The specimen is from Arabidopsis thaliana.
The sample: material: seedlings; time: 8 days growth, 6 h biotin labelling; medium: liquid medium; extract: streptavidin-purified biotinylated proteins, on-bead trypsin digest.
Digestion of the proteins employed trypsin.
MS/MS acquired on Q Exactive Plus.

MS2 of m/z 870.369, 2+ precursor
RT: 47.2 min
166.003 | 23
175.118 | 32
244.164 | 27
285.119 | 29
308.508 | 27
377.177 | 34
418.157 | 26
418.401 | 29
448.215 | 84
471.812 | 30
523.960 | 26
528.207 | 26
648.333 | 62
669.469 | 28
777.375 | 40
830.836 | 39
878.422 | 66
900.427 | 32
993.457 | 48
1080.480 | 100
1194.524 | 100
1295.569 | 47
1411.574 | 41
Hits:
1) GANSDTNSDTESIASDR (prob. 99%)
Elemental formula: C65H106N22O34
Monoisotopic mass: 1738.7242 Da
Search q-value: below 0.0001
Measured neutral mass: 1738.723 Da
Order taken from the database: G1-D5, S12-I13, S15-D16
Fragment matches: 1080.480 = y10; 1194.524 = y11; 448.215 = y4; 878.422 = y8; 648.333 = y6; 993.457 = y9; 1295.569 = y12; 777.375 = y7; 377.177 = y3; 175.118 = y1; 528.207 = b6-H2O; 418.157 = int NSDT